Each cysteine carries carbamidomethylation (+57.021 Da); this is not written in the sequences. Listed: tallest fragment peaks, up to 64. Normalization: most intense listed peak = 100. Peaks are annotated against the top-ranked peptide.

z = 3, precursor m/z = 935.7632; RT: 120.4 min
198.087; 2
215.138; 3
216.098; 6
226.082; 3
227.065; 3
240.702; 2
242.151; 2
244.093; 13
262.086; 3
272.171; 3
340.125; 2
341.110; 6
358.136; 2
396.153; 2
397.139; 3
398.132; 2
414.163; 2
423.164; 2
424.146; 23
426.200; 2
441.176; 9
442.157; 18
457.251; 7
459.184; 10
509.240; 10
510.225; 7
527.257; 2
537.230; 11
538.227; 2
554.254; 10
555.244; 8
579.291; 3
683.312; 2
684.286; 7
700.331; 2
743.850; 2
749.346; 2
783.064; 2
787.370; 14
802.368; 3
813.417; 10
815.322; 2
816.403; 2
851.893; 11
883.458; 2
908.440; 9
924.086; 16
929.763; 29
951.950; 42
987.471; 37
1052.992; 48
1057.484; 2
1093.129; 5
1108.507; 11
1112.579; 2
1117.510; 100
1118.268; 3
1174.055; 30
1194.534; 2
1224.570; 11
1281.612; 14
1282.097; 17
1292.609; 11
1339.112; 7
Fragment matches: y2 at 272.171; y4 at 457.251; y6 at 700.331; y7 at 813.417; y9 at 1057.484; y12++ at 743.850; y13++ at 787.370; y14++ at 851.893; y15++ at 908.440; y16++ at 951.950; y17++ at 987.471; y18++ at 1052.992; y19++ at 1117.510; y20++ at 1174.055; y21++ at 1224.570; y22++ at 1281.612; y23++ at 1339.112; b2 at 244.093; b3 at 358.136; b4 at 459.184; y19-H2O++ at 1108.507; b2-H2O at 226.082; b2-NH3 at 227.065; b3-H2O at 340.125; b3-NH3 at 341.110; b4-H2O at 441.176; b4-NH3 at 442.157; b5-H2O at 554.254; b5-NH3 at 555.244; b6-NH3 at 684.286; b7-NH3 at 815.322; a2 at 216.098; precursor-H2O+++ at 929.763; int. TI at 215.138
ID: QDNTIEMASLESCIREDLNENAPR
Certainty: 99%
PTMs: only the fixed ones | Chemical formula: C112H185N35O45S2 | Calculated mass: 2804.2705 Da | Mass error: -1.0 ppm | Explained intensity: 77% | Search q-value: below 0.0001 | Measured neutral mass: 2804.268 Da

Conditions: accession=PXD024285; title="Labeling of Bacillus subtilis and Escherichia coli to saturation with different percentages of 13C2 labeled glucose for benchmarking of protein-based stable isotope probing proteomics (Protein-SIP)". Species in the dataset: Escherichia coli and Bacillus subtilis subsp. subtilis 6051-HGW. Recorded for this sample: strain: K12; material: cells; medium: M9 minimal medium with glucose; treatment: glucose-2-13C labeling; dose: 0% 13C2 glucose (natural abundance). Peptides were generated by digestion with trypsin. Acquisition details: instrument Q Exactive Plus, fragmentation HCD.